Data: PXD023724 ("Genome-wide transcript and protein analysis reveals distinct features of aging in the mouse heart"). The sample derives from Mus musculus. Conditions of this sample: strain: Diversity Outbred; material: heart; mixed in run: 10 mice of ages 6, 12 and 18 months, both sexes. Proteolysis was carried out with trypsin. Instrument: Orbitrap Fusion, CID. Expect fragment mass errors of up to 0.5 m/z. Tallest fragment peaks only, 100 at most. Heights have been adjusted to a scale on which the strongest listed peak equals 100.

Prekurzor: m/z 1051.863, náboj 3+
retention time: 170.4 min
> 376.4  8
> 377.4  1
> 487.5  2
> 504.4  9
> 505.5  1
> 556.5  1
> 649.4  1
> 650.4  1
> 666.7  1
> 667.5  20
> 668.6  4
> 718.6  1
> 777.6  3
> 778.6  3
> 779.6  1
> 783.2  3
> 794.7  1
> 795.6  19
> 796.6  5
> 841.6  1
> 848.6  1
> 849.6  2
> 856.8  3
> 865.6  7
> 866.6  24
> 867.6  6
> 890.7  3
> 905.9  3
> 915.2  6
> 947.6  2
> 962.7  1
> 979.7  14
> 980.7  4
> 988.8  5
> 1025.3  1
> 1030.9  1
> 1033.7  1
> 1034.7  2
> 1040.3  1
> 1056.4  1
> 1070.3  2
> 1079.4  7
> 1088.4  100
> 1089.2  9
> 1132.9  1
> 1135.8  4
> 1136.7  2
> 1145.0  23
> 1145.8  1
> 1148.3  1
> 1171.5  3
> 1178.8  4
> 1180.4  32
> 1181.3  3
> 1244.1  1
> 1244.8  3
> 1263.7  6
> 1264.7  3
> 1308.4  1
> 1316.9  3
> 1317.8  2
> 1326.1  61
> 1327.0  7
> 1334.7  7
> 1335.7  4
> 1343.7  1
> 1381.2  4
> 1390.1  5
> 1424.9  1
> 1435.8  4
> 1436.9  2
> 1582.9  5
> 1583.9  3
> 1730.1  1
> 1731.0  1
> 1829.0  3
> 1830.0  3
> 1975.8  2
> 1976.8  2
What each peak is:
- 376.4: y1
- 504.4: y2
- 667.5: y3
- 795.6: y4
- 866.6: y5
- 979.7: y6
- 1178.8: y8
- 556.5: b2
- 890.7: b6
- 947.6: b7
- 1263.7: b10
- 1334.7: b11
- 1435.8: b12
- 1582.9: b13
- 865.6: b14 2+
- 1829.0: b15
- 915.2: b15 2+
- 988.8: b16 2+
- 1088.4: b18 2+
- 1145.0: b19 2+
- 1180.4: b20 2+
- 1326.1: b22 2+
- 777.6: y4-H2O
- 849.6: y5-NH3
- 783.2: b13-H2O 2+
- 377.4: y1 iso1
- 505.5: y2 iso1
- 668.6: y3 iso1
- 796.6: y4 iso1
- 867.6: y5 iso1
- 980.7: y6 iso1
- 1264.7: b10 iso1
- 1335.7: b11 iso1
- 1436.9: b12 iso1
- 1583.9: b13 iso1
- 1830.0: b15 iso1
Proposed sequence: [TMT6plex]-YYGGGYGSTQATFM[Oxidation]VFQALAQYQK[TMT6plex] (99%)
Mods: a TMT 6/10/11-plex tag on the N-terminus, oxidation on M14 and a TMT 6/10/11-plex tag on K24 | Calculated mass: 3152.5683 Da | Backbone bonds with an ion: 16 of 23 | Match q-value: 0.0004 | Protein's organism: Bos taurus | Precursor neutral mass: 3152.567 Da